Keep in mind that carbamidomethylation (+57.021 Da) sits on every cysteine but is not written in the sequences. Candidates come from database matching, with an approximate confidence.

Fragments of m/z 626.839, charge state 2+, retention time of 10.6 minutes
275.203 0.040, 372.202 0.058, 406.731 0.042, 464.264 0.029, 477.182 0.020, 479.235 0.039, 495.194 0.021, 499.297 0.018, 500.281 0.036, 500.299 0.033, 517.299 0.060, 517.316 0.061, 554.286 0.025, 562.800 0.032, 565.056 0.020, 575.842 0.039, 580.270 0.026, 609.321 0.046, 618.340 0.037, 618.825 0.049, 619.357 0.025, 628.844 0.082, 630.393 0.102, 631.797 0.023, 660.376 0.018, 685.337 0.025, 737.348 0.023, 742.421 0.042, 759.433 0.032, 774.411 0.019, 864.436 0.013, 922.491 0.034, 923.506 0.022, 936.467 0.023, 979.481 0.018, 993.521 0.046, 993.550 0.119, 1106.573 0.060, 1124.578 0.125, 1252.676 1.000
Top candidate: KMAYEIQNKK, probability 99%
Modified residues: none
Chemical formula: C55H93N15O16S
Monoisotopic mass: 1251.6645 Da
Matched intensity: 68%
Cleavages seen: 9 of 9
Ion assignments:
1252.676: p
1124.578: y9
993.550: y8
630.393: y5
517.316: y4
1106.573: b9
742.421: y6-NH3
275.203: y2
500.281: y4-NH3
922.491: y7
759.433: y6
562.800: y9^2+
554.286: y9-NH3^2+
495.194: int MAYE
499.297: y4-H2O
864.436: b7

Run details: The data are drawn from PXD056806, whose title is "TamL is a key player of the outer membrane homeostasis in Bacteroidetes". Organism: Flavobacterium johnsoniae. Sample details: medium: CYE medium. The peptides come from proteins digested with trypsin. For these measurements the instrument was timsTOF Pro.